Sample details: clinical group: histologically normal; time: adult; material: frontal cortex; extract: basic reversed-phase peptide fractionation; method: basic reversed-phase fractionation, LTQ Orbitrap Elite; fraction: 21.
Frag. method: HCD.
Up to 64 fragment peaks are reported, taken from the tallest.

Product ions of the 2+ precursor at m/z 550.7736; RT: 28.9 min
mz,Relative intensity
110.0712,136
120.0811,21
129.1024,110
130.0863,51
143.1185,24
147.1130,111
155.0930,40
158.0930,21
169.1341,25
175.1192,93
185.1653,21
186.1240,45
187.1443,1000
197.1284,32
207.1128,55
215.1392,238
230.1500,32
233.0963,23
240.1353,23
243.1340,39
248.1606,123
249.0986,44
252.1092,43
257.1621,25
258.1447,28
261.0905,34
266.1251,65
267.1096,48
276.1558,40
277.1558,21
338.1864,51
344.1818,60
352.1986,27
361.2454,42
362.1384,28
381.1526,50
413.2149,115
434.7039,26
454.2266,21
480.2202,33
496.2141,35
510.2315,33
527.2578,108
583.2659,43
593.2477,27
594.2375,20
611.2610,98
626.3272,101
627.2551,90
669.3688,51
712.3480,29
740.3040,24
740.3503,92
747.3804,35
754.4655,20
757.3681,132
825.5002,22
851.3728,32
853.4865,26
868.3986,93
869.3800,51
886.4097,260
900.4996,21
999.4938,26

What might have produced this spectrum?
TLEMVNHEK, confident

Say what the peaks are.
immonium H at 110.0712 | y1-H2O at 129.1024 | y1-NH3 at 130.0863 | y1 at 147.1130 | a2 at 187.1443 | b2-H2O at 197.1284 | b2 at 215.1392 | int. EM-CO at 233.0963 | int. LE at 243.1340 | int. HE-H2O at 249.0986 | int. NH at 252.1092 | y2-H2O at 258.1447 | int. EM at 261.0905 | int. HE at 267.1096 | y2 at 276.1558 | b3 at 344.1818 | int. NHE at 381.1526 | y3 at 413.2149 | y7-H2O^2+ at 434.7039 | int. VNHE at 480.2202 | y4-NH3 at 510.2315 | y4 at 527.2578 | y5 at 626.3272 | y6 at 757.3681 | y7-H2O at 868.3986 | y7-NH3 at 869.3800 | y7 at 886.4097 | y8 at 999.4938